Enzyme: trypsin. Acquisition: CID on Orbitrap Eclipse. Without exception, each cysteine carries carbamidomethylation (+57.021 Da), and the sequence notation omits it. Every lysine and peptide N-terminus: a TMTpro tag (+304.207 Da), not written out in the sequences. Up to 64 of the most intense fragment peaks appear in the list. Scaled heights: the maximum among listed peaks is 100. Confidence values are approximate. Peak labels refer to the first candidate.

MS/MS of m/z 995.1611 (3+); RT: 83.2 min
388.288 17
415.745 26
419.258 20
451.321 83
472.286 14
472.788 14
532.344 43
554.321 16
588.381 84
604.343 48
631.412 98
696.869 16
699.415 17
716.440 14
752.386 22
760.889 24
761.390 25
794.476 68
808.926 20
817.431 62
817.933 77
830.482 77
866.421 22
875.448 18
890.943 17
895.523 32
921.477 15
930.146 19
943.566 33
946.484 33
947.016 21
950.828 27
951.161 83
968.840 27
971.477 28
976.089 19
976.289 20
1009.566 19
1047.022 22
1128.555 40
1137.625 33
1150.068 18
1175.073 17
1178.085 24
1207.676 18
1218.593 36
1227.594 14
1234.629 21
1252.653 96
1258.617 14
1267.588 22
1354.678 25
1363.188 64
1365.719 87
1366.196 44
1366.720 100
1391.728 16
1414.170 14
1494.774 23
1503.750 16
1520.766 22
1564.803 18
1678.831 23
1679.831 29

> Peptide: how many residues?
It contains 19 residues.

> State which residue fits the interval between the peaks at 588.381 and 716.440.
Here the gap is 128.059, a match for glutamine (Q) with its residue mass of 128.059.

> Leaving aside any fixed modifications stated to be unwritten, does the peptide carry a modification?
The answer is yes: phosphorylation on S11.

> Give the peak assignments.
y1 +K 451.321 | y2 +H 588.381 | y3 +Q 716.440 | y4 +N 830.482 | y4^2 415.745 | y5 +I 943.566 | y5^2 472.286 | y7 +TY 1207.676 | y7^2 604.343 | y11^2 866.421 | b1 +N 419.258 | b2 +I 532.344 | b3 +V 631.412 | b4 +Y 794.476 | b5 +T 895.523 | b6 +N 1009.566 | b7 +Q 1137.625 | b8 +D 1252.653 | b10 +IE 1494.774 | y3-NH3 699.415 | y9-H3PO4 1391.728 | y10-H3PO4 1520.766 | y10-H3PO4^2 760.889 | y11-H3PO4^2 817.431 | b12-H3PO4 1678.831 | y5^2 isotope 472.788 | y10-H3PO4^2 isotope 761.390 | y11-H3PO4^2 isotope 817.933 | b12-H3PO4 isotope 1679.831

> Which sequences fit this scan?
NIVYTNQDIES[Phospho]DTYINQHK (98%)

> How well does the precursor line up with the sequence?
The mass error is -0.2 ppm, as the calculated m/z is 995.1613.

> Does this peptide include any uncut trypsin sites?
It has none.

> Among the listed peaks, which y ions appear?
y1, y2, y3, y4, y5, y7 and y11.